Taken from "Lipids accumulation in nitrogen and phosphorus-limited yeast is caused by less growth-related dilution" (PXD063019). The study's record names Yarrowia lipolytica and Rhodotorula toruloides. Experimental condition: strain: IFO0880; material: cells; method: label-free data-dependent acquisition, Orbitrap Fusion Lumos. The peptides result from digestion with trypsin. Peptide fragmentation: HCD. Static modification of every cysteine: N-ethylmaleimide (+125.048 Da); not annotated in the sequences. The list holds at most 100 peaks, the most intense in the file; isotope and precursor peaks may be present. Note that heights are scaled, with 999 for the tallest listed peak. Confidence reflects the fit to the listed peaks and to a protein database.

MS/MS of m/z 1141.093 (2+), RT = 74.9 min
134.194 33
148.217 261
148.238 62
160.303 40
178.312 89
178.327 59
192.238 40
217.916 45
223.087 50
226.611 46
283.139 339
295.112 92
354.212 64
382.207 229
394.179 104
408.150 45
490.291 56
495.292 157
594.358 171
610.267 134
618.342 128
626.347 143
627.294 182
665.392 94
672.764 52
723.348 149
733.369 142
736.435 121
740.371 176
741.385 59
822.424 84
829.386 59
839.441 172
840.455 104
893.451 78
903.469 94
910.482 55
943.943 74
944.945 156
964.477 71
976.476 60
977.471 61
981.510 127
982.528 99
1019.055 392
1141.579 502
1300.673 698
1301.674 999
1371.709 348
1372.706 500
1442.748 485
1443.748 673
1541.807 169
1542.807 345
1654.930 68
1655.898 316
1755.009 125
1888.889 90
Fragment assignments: 283.139: int. PGQ; 382.207: int. PGQV; 490.291: y4; 495.292: int. PGQVL; 594.358: int. PGQVLV; 610.267: b6-NH3; 618.342: y5; 627.294: b6; 723.348: b7-NH3; 733.369: y6; 740.371: b7; 822.424: b8-NH3; 839.441: b8; 893.451: b9-NH3; 903.469: y8; 910.482: b9; 964.477: b10-NH3; 981.510: b10; 1300.673: y12; 1301.674: y12 iso1; 1371.709: y13; 1372.706: y13 iso1; 1442.748: y14; 1443.748: y14 iso1; 1541.807: y15; 1654.930: y16
Top candidate: MNPGQVLVAAPSNVAVDQLTEK (90%)
Elemental formula: C98H165N27O33S
Matched intensity: 63%
Bonds covered: 9 of 21
Measured neutral mass: 2280.171 Da